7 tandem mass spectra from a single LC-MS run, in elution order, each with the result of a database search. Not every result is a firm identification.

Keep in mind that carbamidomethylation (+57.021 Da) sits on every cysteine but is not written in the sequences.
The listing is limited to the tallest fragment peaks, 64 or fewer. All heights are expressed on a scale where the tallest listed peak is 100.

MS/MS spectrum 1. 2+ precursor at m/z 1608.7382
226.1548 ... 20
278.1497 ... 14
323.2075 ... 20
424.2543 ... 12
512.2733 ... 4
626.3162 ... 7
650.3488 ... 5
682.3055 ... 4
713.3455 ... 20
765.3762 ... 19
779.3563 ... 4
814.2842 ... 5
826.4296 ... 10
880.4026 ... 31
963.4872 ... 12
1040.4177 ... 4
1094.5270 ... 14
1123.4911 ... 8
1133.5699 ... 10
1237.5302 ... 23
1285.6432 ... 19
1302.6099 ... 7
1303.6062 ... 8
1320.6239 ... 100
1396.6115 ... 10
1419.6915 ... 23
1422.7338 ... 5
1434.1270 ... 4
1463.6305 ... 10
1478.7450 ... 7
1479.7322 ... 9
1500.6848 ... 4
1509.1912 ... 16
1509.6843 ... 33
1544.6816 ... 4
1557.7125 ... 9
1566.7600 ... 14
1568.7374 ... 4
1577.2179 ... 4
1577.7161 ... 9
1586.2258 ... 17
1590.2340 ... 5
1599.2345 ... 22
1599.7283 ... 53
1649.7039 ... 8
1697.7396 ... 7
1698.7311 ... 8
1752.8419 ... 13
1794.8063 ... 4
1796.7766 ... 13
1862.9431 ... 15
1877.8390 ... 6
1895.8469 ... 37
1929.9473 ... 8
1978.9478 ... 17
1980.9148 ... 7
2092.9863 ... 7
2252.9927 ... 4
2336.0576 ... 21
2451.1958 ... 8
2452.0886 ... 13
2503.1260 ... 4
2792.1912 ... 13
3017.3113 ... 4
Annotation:
226.15	int PK
278.15	b(3)-H2O
323.21	int PPK
424.25	b(4)
512.27	y(4)
626.32	y(5)
650.35	b(6)
682.31	int PKPEDD
713.35	y(6)
765.38	b(7)
826.43	y(7)
880.40	b(8)
963.49	y(8)
1094.53	y(9)
1123.49	b(11)
1237.53	b(12)
1302.61	y(11)-H2O
1303.61	y(11)-NH3
1320.62	y(11)
1396.61	y(24)++
1419.69	y(12)
1434.13	b(25)++
1463.63	b(14)
1500.68	y(26)-NH3++
1509.19	y(26)++
1509.68	y(26)++ 13C
1557.71	y(27)++
1566.76	y(13)
1599.23	parent-H2O++
1599.73	parent-NH3++
1649.70	b(15)
1752.84	y(14)
1796.78	b(16)
1877.84	b(17)-H2O
1895.85	b(17)
1978.95	y(16)
2092.99	y(17)
2252.99	b(20)
2336.06	y(20)
2503.13	b(22)
2792.19	y(24)
Ranked matches: {"TPPKPEDDGGENPEWFVPEMHLSNYTTK selected as M+1": "99%"}

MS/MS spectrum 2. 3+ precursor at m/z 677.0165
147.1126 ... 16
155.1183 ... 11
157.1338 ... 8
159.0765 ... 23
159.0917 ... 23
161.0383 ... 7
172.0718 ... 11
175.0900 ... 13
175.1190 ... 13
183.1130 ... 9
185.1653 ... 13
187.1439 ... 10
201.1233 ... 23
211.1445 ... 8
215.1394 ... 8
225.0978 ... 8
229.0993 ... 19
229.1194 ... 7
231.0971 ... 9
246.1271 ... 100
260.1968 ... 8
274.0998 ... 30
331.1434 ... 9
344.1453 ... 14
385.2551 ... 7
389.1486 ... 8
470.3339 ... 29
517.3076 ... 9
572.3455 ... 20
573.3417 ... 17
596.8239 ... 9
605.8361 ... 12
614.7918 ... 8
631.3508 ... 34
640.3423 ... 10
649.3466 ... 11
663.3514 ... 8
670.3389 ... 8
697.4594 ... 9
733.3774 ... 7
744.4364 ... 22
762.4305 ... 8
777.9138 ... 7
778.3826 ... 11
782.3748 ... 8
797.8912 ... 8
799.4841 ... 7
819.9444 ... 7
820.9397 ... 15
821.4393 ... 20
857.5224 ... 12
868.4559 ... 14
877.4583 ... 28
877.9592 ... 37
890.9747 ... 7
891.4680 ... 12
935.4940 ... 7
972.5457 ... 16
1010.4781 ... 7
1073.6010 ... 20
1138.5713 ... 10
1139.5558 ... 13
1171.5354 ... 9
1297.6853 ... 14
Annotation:
175.12	y(1)
246.13	a(2)
344.15	int LDD
389.15	b(3)
517.31	y(4)
596.82	y(10)-H2O++
605.84	y(10)++
631.35	y(5)
640.34	y(11)-H2O++
649.35	y(11)++
670.34	parent-H2O+++
744.44	y(6)
762.43	y(13)++
819.94	y(14)++
857.52	y(7)
868.46	y(15)-H2O++
877.46	y(15)++
877.96	y(15)++ 13C
972.55	y(8)
1073.60	y(9)
1297.69	y(11)
Ranked matches: {"CLDDLISHTDIINTIQR selected as M+2": "99%"}

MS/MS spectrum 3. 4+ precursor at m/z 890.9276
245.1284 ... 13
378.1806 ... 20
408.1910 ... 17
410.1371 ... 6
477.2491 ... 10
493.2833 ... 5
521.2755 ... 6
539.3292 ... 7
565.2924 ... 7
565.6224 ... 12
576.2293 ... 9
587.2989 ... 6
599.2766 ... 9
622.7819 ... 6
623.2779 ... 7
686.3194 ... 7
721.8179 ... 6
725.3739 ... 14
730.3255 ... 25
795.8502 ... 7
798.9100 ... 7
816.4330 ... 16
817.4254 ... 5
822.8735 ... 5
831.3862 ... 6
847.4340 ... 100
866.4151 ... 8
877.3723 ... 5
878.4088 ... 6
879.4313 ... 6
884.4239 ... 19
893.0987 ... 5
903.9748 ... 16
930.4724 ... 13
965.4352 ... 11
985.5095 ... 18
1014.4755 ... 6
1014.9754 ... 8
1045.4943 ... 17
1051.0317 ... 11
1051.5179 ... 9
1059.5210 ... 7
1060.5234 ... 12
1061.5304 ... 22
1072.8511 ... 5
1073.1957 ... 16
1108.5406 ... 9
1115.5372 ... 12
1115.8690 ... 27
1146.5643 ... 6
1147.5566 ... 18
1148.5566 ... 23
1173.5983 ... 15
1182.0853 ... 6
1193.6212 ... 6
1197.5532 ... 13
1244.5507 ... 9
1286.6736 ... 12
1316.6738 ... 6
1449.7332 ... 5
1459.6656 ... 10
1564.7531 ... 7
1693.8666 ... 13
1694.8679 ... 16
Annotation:
245.13	int PF
378.18	y(3)
408.19	int PFY
410.14	int DMY
477.25	y(4)
521.28	int YLPF
565.29	y(14)+++
565.62	y(14)+++ 13C
576.23	int PSEFD
587.30	y(10)++
599.28	b(11)++
686.32	b(6)
721.82	b(13)-NH3++
725.37	y(12)++
730.33	b(13)++
795.85	b(14)++
798.91	y(13)++
816.43	y(7)
847.43	y(14)++
866.42	b(8)-H2O
877.37	b(15)++
884.42	b(8)
903.97	y(15)++
930.47	y(8)
985.51	y(16)++
1045.49	y(9)
1051.03	y(17)++
1072.85	y(27)+++
1108.54	y(18)++
1115.54	y(28)+++
1115.87	y(28)+++ 13C
1173.60	y(10)
1182.09	y(19)++
1197.55	b(11)
1286.67	y(11)
1449.73	y(12)
1459.67	b(13)
1693.87	y(14)
1694.87	y(14) 13C
Ranked matches: {"SQQGERPTPSEFDMYLPFYLKDNPELVCAK selected as M+1": "99%"}

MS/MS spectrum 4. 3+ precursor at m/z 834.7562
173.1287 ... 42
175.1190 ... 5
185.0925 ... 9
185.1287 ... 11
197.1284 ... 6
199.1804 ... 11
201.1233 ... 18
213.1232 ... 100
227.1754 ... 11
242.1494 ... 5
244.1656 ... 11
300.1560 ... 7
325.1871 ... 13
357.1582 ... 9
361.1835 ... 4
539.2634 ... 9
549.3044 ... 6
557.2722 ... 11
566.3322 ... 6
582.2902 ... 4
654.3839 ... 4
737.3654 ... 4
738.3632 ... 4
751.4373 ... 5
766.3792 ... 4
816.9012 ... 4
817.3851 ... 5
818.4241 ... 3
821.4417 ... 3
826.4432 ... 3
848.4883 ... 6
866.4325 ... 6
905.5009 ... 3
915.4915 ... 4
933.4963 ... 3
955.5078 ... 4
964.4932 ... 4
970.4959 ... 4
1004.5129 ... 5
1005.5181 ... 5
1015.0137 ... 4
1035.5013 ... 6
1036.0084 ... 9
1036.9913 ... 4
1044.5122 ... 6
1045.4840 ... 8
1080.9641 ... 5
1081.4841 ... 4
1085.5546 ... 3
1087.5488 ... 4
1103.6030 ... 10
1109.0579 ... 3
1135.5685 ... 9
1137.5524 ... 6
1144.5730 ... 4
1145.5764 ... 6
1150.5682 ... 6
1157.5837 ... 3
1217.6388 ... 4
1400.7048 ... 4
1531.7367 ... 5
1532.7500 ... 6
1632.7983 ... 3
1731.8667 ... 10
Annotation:
173.13	a(2)
185.09	int SP
197.13	int VP
199.18	int II-CO
201.12	b(2)
213.12	y(2)
227.18	int II
300.16	y(3)
357.16	int PVC
557.27	b(6)-H2O
816.90	b(15)++
866.43	b(16)++
964.49	b(18)++
1005.52	y(9)
1035.50	b(19)-H2O++
1036.01	b(19)-H2O++ 13C
1044.51	b(19)++
1135.57	b(21)-H2O++
1144.57	b(21)++
1150.57	b(11)
1632.80	b(15)
1731.87	b(16)
Ranked matches: {"TVMGSVSDFIIHHAHVPVCISPP selected as M+2": "90%"}

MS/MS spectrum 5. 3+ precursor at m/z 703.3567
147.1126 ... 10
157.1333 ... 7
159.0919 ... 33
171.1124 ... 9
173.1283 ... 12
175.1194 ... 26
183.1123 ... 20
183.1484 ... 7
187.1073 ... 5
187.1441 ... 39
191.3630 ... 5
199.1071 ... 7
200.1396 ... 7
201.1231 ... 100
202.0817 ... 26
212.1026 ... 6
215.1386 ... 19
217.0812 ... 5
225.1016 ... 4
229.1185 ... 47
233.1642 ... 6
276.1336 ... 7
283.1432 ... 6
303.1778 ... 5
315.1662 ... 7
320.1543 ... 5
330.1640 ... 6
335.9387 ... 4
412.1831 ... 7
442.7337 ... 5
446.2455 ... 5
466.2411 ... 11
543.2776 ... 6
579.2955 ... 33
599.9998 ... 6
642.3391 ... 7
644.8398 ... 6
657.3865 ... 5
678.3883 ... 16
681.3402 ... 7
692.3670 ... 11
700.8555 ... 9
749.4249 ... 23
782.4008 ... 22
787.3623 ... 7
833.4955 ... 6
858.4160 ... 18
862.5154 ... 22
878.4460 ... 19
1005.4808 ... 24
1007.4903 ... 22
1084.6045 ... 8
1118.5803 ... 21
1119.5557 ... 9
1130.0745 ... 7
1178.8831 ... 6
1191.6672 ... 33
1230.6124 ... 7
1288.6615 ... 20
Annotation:
147.11	y(1)
201.12	a(2)
229.12	b(2)
315.17	int LSN
412.18	b(4)-H2O
543.28	b(5)
644.84	y(11)++
782.40	y(13)++
858.42	y(7)
1005.48	y(8)
1288.66	y(11)
Ranked matches: {"DLSNIFQGILFATHECIK selected as M+2": "65%", "DLSN[Deamidated]IFQGILFATHECIK selected as M+1": "15%", "DLSNIFQ[Deamidated]GILFATHECIK selected as M+1": "10%"}

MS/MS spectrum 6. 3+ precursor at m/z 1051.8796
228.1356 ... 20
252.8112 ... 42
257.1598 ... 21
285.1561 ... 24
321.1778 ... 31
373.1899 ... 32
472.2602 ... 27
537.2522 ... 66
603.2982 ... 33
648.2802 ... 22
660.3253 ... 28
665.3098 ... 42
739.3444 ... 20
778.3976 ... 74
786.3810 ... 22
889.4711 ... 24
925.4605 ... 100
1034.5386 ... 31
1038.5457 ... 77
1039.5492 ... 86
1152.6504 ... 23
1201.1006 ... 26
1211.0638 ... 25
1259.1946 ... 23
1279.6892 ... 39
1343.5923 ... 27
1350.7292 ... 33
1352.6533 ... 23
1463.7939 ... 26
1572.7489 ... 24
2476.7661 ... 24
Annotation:
321.18	y(3)
373.19	b(3)
472.26	b(4)
537.25	y(5)
603.30	b(5)
648.28	y(6)-NH3
660.33	b(6)
665.31	y(6)
778.40	y(7)
925.46	y(8)
1038.55	y(9)
1039.55	y(9) 13C
1279.69	y(11)
1350.73	y(12)
1463.79	y(13)
Ranked matches: {"IVCVMGPVTDETSSLVIAQLLFLQSESSK selected as M+2": "90%"}

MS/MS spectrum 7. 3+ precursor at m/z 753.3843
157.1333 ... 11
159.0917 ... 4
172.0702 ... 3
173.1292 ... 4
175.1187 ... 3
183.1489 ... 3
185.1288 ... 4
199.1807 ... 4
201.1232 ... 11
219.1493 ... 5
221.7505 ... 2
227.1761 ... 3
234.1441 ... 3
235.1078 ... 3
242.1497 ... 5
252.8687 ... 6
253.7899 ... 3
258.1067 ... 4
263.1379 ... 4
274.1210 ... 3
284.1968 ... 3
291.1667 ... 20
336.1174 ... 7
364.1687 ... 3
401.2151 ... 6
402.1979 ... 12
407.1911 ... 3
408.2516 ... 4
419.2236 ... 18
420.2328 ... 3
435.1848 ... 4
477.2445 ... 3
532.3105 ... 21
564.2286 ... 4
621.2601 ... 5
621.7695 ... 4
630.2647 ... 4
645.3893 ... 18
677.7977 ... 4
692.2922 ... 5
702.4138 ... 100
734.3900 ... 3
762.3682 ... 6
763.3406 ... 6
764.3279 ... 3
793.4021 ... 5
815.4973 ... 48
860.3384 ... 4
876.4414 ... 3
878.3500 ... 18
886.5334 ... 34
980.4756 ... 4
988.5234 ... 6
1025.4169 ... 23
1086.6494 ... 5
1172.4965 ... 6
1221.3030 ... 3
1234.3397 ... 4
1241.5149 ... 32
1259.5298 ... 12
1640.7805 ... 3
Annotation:
157.13	int LA-CO
173.13	int SL-CO
185.13	int LA
199.18	int LI-CO
201.12	int SL
227.18	int LI
234.14	y(2)
235.11	int FS
242.15	int IQ
258.11	int EQ
284.20	int LGL
291.17	y(3)
336.12	b(3)
401.22	y(4)-H2O
402.20	y(4)-NH3
407.19	a(4)
408.25	y(8)++
419.22	y(4)
435.18	b(4)
532.31	y(5)
564.23	b(5)
645.39	y(6)
692.29	b(6)
702.41	y(7)
815.50	y(8)
860.34	b(8)-H2O
878.35	b(8)
886.53	y(9)
1025.42	b(9)
1086.65	y(11)
1172.50	b(10)
1241.51	b(11)-H2O
1259.53	b(11)
Ranked matches: {"YGDVEQAN[Deamidated]FFSLALGLIQGSK": "95%"}

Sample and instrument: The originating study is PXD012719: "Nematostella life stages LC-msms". The analysed material came from Nematostella vectensis. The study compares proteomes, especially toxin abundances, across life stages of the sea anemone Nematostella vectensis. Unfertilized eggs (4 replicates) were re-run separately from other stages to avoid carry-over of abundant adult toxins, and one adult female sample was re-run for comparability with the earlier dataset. Proteins were subjected to digestion with trypsin. Setup: Q Exactive, HCD.